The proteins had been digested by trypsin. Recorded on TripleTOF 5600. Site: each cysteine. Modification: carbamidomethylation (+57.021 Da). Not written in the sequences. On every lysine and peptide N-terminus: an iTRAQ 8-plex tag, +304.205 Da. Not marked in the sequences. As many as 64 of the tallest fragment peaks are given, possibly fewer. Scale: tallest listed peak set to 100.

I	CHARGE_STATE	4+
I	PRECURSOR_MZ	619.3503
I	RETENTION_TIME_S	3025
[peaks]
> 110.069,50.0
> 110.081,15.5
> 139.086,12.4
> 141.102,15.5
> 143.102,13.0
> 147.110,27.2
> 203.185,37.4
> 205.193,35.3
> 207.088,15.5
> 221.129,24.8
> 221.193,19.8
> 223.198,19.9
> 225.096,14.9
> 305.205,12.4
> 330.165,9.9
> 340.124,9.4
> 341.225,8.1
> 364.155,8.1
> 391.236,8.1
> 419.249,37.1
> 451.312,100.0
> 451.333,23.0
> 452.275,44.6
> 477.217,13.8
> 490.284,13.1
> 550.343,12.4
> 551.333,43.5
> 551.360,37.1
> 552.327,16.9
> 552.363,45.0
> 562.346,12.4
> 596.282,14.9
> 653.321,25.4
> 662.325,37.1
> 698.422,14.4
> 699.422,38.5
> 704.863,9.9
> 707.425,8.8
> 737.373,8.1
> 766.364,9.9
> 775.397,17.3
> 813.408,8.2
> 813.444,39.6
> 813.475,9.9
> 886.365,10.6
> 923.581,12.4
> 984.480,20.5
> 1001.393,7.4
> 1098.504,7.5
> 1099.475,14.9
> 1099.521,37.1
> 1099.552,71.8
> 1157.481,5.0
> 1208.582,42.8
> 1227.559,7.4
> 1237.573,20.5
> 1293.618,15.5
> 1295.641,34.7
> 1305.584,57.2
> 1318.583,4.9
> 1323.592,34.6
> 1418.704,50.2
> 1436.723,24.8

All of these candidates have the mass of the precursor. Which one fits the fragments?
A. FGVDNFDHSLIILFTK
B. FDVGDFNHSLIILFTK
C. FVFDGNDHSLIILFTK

Candidate C. Tally of matched b and y ions: 8 for A, 8 for B and 11 for C.

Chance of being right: 99%
Fragment annotation: 451.312 [y1], 552.363 [y2], 699.422 [y3], 452.275 [b1], 551.360 [b2], 698.422 [b3], 813.444 [b4], 1099.552 [b7], 662.325 [b9 2+], 1436.723 [b10], 775.397 [b11 2+], 653.321 [b9-H2O 2+], 1418.704 [b10-H2O], 207.088 [internal-HS-H2O], 225.096 [internal-HS], 340.124 [internal-DHS], 110.069 [Imm-H]